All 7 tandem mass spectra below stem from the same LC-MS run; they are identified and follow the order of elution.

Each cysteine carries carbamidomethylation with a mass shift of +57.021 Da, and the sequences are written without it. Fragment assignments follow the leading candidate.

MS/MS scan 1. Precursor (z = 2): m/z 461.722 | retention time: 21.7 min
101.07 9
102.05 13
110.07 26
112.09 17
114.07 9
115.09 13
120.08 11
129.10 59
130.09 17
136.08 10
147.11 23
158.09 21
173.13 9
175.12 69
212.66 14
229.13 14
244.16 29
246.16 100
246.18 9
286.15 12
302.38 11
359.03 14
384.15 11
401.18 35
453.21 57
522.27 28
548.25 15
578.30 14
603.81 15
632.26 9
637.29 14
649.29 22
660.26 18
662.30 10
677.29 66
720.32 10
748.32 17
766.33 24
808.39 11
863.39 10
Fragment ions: y2 at 246.16; y1 at 175.12; b5 at 677.29; prec-NH3 2+ at 453.21; b3 at 401.18; y4 at 522.27; y6 at 766.33; a5 at 649.29; y1-NH3 at 158.09; b5-NH3 at 660.26; R-NH3 immonium at 112.09; b6 at 748.32; b4 at 548.25; y2-NH3 at 229.13; y5 at 637.29; E immonium at 102.05; b2 at 286.15; F immonium at 120.08; b3-NH3 at 384.15; a6 at 720.32
Plausible peptides: {"REDFEAR": 0.99}

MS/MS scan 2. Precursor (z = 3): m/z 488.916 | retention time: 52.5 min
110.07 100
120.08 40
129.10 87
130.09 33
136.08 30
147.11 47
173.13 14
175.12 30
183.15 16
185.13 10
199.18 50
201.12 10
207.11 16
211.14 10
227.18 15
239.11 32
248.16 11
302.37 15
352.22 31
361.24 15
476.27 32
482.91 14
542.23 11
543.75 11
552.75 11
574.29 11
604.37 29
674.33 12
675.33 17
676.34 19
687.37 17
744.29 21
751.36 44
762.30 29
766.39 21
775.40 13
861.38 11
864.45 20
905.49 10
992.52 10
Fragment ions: H immonium at 110.07; y1-H2O at 129.10; y1 at 147.11; F immonium at 120.08; y1-NH3 at 130.09; y4 at 476.27; b2 at 239.11; y6 2+ at 352.22; y5 at 604.37; b7 at 762.30; b7-H2O at 744.29; y3 at 361.24; prec-H2O 3+ at 482.91; b10-H2O 2+ at 543.75; y2 at 248.16; b10 2+ at 552.75; b8 at 861.38; b5-H2O at 542.23; y8 at 905.49; y9 at 992.52
Plausible peptides: {"HTSFSSDVKDLTK": 0.99}

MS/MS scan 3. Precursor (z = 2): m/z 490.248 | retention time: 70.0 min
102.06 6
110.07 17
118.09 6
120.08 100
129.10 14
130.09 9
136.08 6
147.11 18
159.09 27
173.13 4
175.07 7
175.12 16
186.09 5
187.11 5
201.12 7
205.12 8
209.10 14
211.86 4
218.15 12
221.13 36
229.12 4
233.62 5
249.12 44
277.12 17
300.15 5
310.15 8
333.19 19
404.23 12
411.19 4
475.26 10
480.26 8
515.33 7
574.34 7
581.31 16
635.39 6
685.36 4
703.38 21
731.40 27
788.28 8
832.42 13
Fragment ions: F immonium at 120.08; a2 at 249.12; W immonium at 159.09; y6 at 703.38; y1 at 147.11; b2 at 277.12; y1-H2O at 129.10; y7 at 832.42; y2 at 218.15; y3 at 404.23; y4 at 475.26; y1-NH3 at 130.09; y2-NH3 at 201.12; y5 at 574.34; E immonium at 102.06; internal-EVA at 300.15; internal-EV at 229.12; y6-H2O at 685.36
Plausible peptides: {"FEEVAWAK": 0.99}
Likely co-fragmented peptide: AHTM(+15.99)TDDVTFWK [z=3] - b2 at 209.10; b3 at 310.15; y2 at 333.19; y3 at 480.26; y4 at 581.31; b7 at 788.28

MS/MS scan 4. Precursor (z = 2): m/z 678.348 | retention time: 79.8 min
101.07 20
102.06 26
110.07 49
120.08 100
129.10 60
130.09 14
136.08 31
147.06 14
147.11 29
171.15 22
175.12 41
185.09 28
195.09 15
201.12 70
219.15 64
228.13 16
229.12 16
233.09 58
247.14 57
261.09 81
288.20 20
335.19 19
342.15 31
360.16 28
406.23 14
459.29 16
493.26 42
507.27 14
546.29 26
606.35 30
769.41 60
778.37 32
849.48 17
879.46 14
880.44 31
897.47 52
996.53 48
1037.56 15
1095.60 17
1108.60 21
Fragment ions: b2 at 261.09; internal-IS at 201.12; y7 at 769.41; y1-H2O at 129.10; a2 at 233.09; y8 at 897.47; y9 at 996.53; y5 at 493.26; y8-NH3 at 880.44; b3-H2O at 342.15; Y immonium at 136.08; y6 at 606.35; y1 at 147.11; b3 at 360.16; a1 at 102.06; Q immonium at 101.07; y3 at 335.19; y10 at 1095.60; internal-VQ at 228.13; y1-NH3 at 130.09; y4 at 406.23; y8-H2O at 879.46
Plausible peptides: {"EMVVQYISATSK": 0.99}

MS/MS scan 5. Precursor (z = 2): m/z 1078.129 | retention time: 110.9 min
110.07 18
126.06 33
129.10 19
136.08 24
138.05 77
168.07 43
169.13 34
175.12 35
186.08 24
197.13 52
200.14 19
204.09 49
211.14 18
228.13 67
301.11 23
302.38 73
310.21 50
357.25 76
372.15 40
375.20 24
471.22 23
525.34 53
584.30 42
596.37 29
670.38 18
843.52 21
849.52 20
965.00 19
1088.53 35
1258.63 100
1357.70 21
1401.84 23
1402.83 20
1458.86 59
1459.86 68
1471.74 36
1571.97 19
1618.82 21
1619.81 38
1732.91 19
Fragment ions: y3 at 357.25; y15 13C at 1459.86; internal-GAV at 228.13; y15 at 1458.86; y5 at 525.34; b6 at 584.30; b4 at 372.15; y6 at 596.37; b3 at 301.11; y14 at 1401.84; b5 at 471.22; y9 at 849.52; y14 13C at 1402.83; y1-H2O at 129.10
Plausible peptides: {"DQGAVLLGPVKDLGPVAPAPIK": 0.90}

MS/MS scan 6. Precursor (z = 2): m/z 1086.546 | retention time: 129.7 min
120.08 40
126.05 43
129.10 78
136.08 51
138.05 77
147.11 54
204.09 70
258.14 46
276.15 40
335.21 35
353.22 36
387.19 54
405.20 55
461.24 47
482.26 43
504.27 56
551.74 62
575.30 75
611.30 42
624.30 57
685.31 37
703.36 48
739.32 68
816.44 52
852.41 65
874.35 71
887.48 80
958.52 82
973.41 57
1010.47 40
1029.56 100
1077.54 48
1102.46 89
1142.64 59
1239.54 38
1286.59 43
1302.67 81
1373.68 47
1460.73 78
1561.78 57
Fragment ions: y10 at 1029.56; y9 at 958.52; y12 at 1302.67; y8 at 887.48; y1-H2O at 129.10; y14 at 1460.73; y5 at 575.30; b8-H2O at 852.41; y11 at 1142.64; y15 at 1561.78; y4 at 504.27; y3 at 405.20; y1 at 147.11; y3-H2O at 387.19; y7 at 816.44; y6 at 703.36; prec-H2O 2+ at 1077.54; y13 at 1373.68; y2-H2O at 258.14; b4 at 482.26; b5 at 611.30; y2 at 276.15; b3 at 353.22; b3-H2O at 335.21
Plausible peptides: {"(-17.03)-QKLEETSACLAAALQAVEEK": 0.99}

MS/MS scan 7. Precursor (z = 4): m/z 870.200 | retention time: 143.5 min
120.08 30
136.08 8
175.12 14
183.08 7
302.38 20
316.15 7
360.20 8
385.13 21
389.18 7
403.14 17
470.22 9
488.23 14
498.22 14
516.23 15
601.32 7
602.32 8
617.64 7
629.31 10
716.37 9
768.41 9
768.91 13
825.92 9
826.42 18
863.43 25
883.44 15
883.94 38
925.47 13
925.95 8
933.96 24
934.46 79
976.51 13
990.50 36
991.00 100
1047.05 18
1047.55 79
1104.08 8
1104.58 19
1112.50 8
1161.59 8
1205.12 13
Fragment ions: b17 2+ at 934.46; b16 2+ at 883.94; F immonium at 120.08; y7 at 863.43; y9 at 1104.58; y1 at 175.12; b17-H2O 2+ at 925.47; y8 at 976.51; y6 at 716.37; b17-NH3 2+ at 925.95; y3 at 360.20; y5 at 602.32; Y immonium at 136.08; internal-LM(+15.99)Q at 389.18
Plausible peptides: {"APLNSPPSQHYTIVFNTFVLM(+15.99)QLFNEINAR": 0.90}

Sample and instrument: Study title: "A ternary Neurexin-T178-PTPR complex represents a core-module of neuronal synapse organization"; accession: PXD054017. The study's record names Mus musculus and Rattus norvegicus. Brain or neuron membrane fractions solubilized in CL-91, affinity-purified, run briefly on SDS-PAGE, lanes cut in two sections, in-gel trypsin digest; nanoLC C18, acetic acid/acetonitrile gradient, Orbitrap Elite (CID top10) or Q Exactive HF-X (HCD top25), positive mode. Conditions of this sample: material: brain membrane fraction; treatment: none (input membranes); method: Q Exactive HF-X, HCD top25. The peptides result from digestion with trypsin. Fragmented using HCD.